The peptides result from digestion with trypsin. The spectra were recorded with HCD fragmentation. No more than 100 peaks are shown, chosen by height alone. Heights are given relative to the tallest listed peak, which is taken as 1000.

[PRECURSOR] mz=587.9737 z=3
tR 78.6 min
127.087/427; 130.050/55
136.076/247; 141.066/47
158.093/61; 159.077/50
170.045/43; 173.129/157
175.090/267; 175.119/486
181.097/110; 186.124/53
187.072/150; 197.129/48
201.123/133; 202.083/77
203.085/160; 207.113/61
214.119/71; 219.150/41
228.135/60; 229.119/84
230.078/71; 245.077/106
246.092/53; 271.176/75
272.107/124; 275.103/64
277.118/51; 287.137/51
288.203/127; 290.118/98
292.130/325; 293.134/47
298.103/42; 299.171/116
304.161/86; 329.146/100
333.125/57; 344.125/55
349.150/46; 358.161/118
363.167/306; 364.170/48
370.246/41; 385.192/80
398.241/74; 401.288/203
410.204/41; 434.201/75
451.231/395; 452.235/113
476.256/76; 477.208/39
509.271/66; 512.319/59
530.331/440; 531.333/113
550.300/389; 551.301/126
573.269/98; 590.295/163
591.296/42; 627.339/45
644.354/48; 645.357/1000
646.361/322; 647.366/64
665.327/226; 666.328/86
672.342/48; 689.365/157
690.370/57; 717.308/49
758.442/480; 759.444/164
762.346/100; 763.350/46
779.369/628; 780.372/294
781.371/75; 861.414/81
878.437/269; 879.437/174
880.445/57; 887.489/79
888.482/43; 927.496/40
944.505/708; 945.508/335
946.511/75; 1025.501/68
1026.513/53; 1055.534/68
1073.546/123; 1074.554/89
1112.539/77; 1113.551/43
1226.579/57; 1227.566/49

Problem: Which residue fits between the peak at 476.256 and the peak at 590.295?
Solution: The two peaks differ by 114.039; this matches asparagine (N), residue mass 114.043.

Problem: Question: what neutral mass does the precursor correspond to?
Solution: The value is 1760.899 Da, the product of (m/z − 1.00728) and 3.

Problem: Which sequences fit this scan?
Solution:
* YQALNVEGEIDELLR (high)

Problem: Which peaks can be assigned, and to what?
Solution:
y1 +R: 175.119
y2 +L: 288.203
y3 +L: 401.288
y4 +E: 530.331
y5 +D: 645.357
y6 +I: 758.442
y7 +E: 887.489
y8 +G: 944.505
y9 +E: 1073.546
b2 +YQ: 292.130
b3 +A: 363.167
b4 +L: 476.256
b5 +N: 590.295
b6 +V: 689.365
y1-NH3: 158.093
y2-NH3: 271.176
y4-H2O: 512.319
y9-H2O: 1055.534
b2-NH3: 275.103
b5-NH3: 573.269
b6-NH3: 672.342
EG-CO internal: 159.077
NV-CO internal: 186.124
EG internal: 187.072
VE-CO internal: 201.123
NV internal: 214.119
LN internal: 228.135
VE internal: 229.119
DE internal: 245.077
ALN internal: 299.171
EID internal: 358.161
ALNV internal: 398.241
immonium Y: 136.076
b2 isotope: 293.134
b3 isotope: 364.170
y4 isotope: 531.333
b5 isotope: 591.296
y5 isotope: 646.361
y5 2nd isotope: 647.366
b6 isotope: 690.370
y6 isotope: 759.444
y8 isotope: 945.508
y8 2nd isotope: 946.511
y9 isotope: 1074.554
Likely also present: AMSIMNSFVNDVFER (3+), giving b2 203.085, b3 290.118, y2 304.161, y3 451.231, y4 550.300, y5 665.327, y6 779.369, y7 878.437, y8 1025.501, y9 1112.539, y10 1226.579